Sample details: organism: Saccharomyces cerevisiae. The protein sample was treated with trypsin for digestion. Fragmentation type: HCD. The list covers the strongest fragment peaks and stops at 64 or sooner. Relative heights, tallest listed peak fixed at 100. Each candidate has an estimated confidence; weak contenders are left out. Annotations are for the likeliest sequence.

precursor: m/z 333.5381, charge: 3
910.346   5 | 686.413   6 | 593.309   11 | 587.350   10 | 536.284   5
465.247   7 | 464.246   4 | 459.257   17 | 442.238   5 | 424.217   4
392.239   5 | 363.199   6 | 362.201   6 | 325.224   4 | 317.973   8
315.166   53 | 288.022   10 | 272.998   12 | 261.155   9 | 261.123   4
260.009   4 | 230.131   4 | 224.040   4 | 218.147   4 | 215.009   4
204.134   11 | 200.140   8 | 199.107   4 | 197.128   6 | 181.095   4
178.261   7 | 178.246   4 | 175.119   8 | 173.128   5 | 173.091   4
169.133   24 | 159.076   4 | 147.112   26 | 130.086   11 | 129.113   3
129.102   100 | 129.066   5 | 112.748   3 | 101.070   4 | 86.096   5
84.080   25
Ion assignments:
- 147.112: y1 +K
- 261.155: y2 +N
- 362.201: y3 +T
- 459.257: y4 +P
- 230.131: y4^2+
- 587.350: y5 +K
- 686.413: y6 +V
- 392.239: y7^2+ +P
- 129.102: y1-H2O
- 130.086: y1-NH3
- 173.091: y3-NH3^2+
- 199.107: b2-NH3
- 325.224: internal KPV
- 84.080: imm K-NH3
Proposed peptide: SKPVKPTNK
ID confidence: 99%
Other contenders: none
Modified residues: none | Elemental formula: C44H79N13O13 | Explained intensity: 48% | Cleavages seen: 7 of 8 | Neutral mass: 997.592 Da | Residues the ladder does not order: S1-K2